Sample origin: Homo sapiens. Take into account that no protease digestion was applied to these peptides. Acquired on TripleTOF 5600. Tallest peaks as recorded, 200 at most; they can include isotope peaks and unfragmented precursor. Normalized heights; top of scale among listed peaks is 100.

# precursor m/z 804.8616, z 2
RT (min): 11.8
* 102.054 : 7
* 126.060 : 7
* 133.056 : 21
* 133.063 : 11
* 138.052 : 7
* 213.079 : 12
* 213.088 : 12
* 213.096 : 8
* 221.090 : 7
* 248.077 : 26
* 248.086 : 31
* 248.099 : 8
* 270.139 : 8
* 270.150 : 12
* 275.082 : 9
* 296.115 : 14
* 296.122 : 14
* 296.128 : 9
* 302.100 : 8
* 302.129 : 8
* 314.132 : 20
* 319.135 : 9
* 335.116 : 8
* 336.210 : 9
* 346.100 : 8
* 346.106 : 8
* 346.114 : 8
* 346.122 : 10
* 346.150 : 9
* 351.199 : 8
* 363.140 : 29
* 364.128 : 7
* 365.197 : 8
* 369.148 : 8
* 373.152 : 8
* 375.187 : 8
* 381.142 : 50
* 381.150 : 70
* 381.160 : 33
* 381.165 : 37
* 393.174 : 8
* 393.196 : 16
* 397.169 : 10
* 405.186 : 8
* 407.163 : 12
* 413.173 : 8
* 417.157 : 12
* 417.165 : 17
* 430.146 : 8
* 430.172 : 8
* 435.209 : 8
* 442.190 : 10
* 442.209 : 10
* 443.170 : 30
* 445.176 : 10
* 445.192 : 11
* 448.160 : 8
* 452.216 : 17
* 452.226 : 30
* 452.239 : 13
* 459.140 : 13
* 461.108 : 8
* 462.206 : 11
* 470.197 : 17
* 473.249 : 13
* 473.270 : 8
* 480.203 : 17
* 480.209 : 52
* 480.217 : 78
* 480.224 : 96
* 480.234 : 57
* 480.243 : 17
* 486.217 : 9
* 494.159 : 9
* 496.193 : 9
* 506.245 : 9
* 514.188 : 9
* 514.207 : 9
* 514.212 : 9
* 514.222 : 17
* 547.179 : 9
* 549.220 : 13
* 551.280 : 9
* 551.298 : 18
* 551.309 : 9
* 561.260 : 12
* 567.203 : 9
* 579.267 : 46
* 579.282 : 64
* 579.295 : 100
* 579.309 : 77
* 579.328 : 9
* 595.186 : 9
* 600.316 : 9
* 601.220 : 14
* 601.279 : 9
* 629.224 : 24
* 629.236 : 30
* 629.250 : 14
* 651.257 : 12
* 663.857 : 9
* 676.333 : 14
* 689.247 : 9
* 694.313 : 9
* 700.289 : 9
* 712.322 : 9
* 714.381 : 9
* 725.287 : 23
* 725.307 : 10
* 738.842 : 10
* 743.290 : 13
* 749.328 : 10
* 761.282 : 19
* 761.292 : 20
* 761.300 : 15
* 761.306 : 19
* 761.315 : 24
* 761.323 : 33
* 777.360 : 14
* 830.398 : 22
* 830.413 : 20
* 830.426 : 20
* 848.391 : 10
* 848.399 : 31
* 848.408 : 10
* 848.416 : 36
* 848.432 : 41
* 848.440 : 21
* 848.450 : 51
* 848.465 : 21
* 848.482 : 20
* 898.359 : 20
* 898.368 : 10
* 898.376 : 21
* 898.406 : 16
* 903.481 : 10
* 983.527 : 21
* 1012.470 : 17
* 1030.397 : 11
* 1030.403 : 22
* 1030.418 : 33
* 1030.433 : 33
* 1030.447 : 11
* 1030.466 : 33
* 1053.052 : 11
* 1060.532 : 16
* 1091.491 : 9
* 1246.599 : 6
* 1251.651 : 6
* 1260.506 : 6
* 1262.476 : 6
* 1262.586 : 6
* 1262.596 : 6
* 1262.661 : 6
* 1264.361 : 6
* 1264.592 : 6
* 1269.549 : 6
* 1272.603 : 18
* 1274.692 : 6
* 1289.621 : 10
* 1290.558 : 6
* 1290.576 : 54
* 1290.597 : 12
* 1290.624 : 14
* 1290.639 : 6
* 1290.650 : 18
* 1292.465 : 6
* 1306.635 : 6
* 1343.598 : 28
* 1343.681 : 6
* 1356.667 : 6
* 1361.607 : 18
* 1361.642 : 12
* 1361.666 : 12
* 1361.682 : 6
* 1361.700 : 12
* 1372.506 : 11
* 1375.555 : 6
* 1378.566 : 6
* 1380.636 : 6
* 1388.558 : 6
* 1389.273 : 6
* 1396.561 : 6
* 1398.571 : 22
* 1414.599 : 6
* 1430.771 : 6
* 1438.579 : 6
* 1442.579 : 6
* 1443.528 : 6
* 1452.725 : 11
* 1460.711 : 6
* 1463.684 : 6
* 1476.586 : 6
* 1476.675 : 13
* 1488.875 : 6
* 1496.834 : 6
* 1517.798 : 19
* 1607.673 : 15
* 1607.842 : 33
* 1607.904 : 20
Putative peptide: DQHVVPTAPDTEADN (confidence 99%)
Modifications: none
Calculated mass: 1607.7063 Da
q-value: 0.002
From protein: Piezo-type mechanosensitive ion channel component 1 (PIEZO1, Q92508)
Measured neutral mass: 1607.709 Da
Order taken from the database: D1-H3
Identified fragments: 102.054 [immonium E], 133.063 [y1], 248.086 [y2], 270.150 [internal PTA], 296.128 [internal PDT-H2O], 302.100 [y3-NH3], 314.132 [internal PDT], 319.135 [y3], 336.210 [internal HVV], 346.122 [internal DTE], 363.140 [b3-H2O], 364.128 [b3-NH3], 365.197 [internal QHV], 381.150 [b3], 417.165 [internal DTEA], 430.146 [y4-H2O], 448.160 [y4], 452.226 [a4], 462.206 [b4-H2O], 473.249 [b9++], 480.217 [b4], 514.212 [internal PDTEA], 549.220 [y5], 551.298 [a5], 561.260 [b5-H2O], 579.295 [b5], 629.250 [internal PDTEAD], 676.333 [b6], 738.842 [b14++], 743.290 [y7-H2O], 761.292 [y7], 777.360 [b7], 830.413 [b8-H2O], 848.432 [b8], 1030.433 [y10], 1060.532 [b10], 1262.596 [a12], 1272.603 [b12-H2O], 1290.597 [b12], 1343.598 [b13-H2O], 1361.642 [b13], 1476.675 [b14]